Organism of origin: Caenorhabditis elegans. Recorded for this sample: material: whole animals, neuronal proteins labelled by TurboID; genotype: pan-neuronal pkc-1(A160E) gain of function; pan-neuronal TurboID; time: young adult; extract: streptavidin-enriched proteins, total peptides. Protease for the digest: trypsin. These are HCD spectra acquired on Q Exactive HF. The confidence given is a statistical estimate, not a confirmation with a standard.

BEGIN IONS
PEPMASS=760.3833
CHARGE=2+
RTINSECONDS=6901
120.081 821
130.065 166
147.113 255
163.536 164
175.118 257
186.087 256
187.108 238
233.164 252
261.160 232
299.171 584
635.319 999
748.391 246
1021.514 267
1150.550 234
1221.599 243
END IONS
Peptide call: NALAEC[Carbamidomethyl]ILPSFER 0.99
Modified residues: carbamidomethylation on C6
Theoretical neutral mass: 1518.7501 Da
Error: +1.3 ppm
Matched intensity: 75%
Bonds covered: 7 of 12
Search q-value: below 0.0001
Protein: FHA domain-containing protein (edc-4, A0A8S4QCB9)
Protein's organism: Caenorhabditis elegans
Peak labels: 635.319 [y5], 120.081 [F immonium], 299.171 [b3], 1021.514 [y8], 175.118 [y1], 186.087 [b2], 748.391 [y6], 1221.599 [y10], 1150.550 [y9]